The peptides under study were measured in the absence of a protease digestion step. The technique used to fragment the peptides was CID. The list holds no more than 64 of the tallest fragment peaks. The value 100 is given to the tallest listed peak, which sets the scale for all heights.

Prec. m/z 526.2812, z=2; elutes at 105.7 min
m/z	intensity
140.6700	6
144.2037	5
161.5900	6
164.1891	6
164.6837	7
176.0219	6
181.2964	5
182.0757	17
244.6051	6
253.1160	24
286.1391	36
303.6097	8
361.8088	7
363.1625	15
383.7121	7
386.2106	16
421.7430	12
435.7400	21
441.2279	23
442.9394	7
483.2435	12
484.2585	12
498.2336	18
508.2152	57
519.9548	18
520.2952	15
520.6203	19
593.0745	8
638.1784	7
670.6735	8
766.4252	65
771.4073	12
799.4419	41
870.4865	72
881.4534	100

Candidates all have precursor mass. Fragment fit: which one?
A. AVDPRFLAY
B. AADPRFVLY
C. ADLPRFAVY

Answer: A

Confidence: 0.99
Peak annotations:
y2 253.1160
b3 286.1391
y6^2 383.7121
b8^2 435.7400
y7^2 441.2279
y6 766.4252
b7 799.4419
b8 870.4865
y7 881.4534